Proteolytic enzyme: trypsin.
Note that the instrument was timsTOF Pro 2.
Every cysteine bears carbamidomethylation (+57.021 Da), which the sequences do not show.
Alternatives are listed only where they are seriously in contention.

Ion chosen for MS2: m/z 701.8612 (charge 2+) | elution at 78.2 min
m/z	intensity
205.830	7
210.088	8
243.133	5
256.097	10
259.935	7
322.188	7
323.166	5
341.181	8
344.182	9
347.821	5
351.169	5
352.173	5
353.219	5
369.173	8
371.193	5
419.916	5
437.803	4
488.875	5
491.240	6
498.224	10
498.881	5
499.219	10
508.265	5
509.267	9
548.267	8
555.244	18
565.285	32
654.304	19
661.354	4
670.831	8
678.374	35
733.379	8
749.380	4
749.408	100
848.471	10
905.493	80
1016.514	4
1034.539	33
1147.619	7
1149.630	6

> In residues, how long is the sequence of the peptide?
A total of 13 residues.

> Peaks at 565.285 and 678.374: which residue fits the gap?
A residue mass of 113.084, that of leucine or isoleucine (L/I), matches the observed gap of 113.089.

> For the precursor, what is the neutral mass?
Take the m/z, subtract 1.00728, multiply what remains by 2, and you get 1401.708 Da.

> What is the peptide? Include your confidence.
GFRFGLAVGVHNE
Estimated confidence: confident, 99%
Close rivals: none

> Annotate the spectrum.
- 749.408: b7
- 905.493: b9
- 678.374: b6
- 565.285: b5
- 654.304: y6
- 555.244: y5
- 848.471: b8
- 498.224: y4
- 548.267: b5-17
- 491.240: b4-17
- 508.265: b4
- 661.354: b6-17

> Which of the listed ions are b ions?
b4, b5, b6, b7, b8 and b9.

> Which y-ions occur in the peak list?
y4, y5 and y6.

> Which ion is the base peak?
Identity of m/z 749.408: b7 - the first 7 residues (GFRFGLA), charge 1+.

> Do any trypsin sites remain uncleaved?
1 left uncut: after R3.